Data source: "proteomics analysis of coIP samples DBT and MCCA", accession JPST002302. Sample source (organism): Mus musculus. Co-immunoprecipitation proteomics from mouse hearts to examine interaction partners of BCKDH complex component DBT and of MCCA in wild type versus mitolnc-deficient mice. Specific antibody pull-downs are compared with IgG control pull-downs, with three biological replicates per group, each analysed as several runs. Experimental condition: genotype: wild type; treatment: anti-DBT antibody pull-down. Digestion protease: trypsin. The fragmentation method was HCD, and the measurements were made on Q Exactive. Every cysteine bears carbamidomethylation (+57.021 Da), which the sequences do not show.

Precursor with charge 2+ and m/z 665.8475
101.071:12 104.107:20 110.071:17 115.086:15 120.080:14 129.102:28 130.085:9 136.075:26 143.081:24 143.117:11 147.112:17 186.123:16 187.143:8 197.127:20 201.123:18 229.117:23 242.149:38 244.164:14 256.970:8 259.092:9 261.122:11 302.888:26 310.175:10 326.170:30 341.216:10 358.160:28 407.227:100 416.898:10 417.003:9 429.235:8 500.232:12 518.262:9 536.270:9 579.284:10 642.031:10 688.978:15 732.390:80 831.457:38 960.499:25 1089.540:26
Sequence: AAVEQ[Deamidated]VPVEPYK (0.99)
Molecular formula: C61H95N13O20 | Calculated monoisotopic mass: 1329.6816 Da | Mass error: -0.9 ppm | Matched intensity: 73% | Protein: 2-oxoisovalerate dehydrogenase subunit beta, mitochondrial (Bckdhb, Q6P3A8) | Residues: 244-255 | Species: Mus musculus | Precursor neutral mass: 1329.680 Da | Order taken from the database: P7-V8
Fragment assignments: {"115.086": "a2", "129.102": "y1-H2O", "130.085": "y1-NH3", "136.075": "imm. Y", "143.081": "b2", "147.112": "y1", "197.127": "internal-VP", "201.123": "internal-VE-CO", "229.117": "internal-VE", "242.149": "b3", "259.092": "internal-EQ[Deamidated]", "261.122": "internal-PY", "310.175": "y2", "326.170": "internal-Q[Deamidated]VP", "358.160": "internal-VEQ[Deamidated]", "407.227": "y3", "500.232": "b5", "518.262": "y4-H2O", "536.270": "y4", "732.390": "y6", "831.457": "y7", "960.499": "y8", "1089.540": "y9"}